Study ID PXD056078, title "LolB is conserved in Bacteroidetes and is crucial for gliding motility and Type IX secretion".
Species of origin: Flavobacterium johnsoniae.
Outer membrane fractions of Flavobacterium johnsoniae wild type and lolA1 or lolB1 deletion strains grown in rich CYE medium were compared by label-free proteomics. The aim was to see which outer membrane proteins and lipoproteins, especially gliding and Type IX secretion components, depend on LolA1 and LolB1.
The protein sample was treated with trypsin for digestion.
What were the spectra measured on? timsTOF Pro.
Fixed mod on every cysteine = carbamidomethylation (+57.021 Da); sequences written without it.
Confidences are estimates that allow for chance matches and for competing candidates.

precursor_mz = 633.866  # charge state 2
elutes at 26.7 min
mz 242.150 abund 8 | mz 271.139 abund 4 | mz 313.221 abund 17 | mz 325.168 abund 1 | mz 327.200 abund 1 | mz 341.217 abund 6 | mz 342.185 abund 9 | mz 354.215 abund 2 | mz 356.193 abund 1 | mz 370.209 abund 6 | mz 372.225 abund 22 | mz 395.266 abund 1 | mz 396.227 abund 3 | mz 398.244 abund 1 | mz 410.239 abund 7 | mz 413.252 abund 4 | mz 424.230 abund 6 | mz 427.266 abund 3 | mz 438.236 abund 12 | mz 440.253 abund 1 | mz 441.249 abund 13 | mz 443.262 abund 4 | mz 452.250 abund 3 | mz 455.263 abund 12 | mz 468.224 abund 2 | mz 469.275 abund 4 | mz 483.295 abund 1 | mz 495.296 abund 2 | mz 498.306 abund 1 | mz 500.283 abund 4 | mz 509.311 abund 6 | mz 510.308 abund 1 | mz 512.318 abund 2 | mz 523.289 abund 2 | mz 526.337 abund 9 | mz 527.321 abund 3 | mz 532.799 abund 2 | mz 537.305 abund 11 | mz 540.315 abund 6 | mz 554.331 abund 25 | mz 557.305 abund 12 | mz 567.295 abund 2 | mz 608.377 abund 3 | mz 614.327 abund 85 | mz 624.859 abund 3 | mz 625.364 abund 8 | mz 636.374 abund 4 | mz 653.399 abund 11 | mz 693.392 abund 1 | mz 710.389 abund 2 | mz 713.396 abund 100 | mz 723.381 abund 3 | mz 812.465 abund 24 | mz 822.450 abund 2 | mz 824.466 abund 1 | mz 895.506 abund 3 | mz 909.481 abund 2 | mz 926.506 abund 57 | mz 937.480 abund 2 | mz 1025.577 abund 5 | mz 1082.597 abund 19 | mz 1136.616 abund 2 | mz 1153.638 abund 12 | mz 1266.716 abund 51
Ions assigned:
372.225: y4
443.262: y5
500.283: y6
557.305: y7
614.327: y8
713.396: y9
812.465: y10
926.506: y11
1025.577: y12
1082.597: y13
1153.638: y14
242.150: b3
341.217: b4
455.263: b5
554.331: b6
653.399: b7
824.466: b10
895.506: b11
354.215: y4-H2O
909.481: y11-NH3
1136.616: y14-NH3
438.236: b5-NH3
537.305: b6-NH3
636.374: b7-NH3
693.392: b8-NH3
427.266: a5
526.337: a6
624.859: precursor-H2O²⁺
1266.716: precursor
271.139: int GVN
370.209: int GVNV
Proposed peptide: IAGVNVVGGGAPGAK [0.99]
Modified residues: none; Molecular formula: C55H95N17O17; Monoisotopic mass: 1265.7092 Da; Backbone bonds with an ion: 11 of 14; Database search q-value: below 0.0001; Observed mass: 1265.717 Da; Order not shown by the fragments: P12-K15